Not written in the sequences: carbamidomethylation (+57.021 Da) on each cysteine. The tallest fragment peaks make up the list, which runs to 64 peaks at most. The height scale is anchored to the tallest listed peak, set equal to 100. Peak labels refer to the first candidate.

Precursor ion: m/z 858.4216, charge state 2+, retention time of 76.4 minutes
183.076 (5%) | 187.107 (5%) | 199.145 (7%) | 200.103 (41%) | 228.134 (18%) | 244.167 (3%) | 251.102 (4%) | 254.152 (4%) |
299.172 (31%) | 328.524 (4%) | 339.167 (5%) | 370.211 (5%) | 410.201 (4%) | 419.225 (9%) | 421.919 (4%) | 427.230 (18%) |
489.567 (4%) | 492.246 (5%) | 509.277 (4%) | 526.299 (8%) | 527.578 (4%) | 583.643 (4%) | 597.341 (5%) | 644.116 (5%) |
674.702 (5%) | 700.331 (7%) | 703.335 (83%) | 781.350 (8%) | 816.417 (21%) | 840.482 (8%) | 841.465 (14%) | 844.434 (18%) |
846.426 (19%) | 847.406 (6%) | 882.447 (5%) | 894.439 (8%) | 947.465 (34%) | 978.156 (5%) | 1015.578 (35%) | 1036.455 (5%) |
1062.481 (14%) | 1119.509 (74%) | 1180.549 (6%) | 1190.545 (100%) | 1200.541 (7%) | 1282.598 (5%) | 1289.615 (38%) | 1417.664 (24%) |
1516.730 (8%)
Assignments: 492.246 -> y_4, 703.335 -> y_6, 816.417 -> y_7, 947.465 -> y_8, 1062.481 -> y_9, 1119.509 -> y_10, 1190.545 -> y_11, 1289.615 -> y_12, 1417.664 -> y_13, 1516.730 -> y_14, 200.103 -> b_2, 299.172 -> b_3, 427.230 -> b_4, 526.299 -> b_5, 597.341 -> b_6, 700.331 -> y_13-H2O++, 183.076 -> b_2-NH3, 410.201 -> b_4-NH3, 509.277 -> b_5-NH3, 228.134 -> int QV
Putative peptide: AQVQVAGDMLPNSTER
Estimated confidence: high, 99%
Alternatives: none in contention
Elemental formula: C70H118N22O26S
Monoisotopic mass: 1714.8308 Da
Matched intensity: 71%
Bonds covered: 10 of 15
Observed mass: 1714.829 Da

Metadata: Source organism: Homo sapiens. Experimental condition: run type: fraction series; material: cell lysate tryptic digest; method: 2D SCX-RP UHPLC-MS/MS, long gradients; fraction: SCX 10 mM salt step. The spectra were recorded with HCD fragmentation.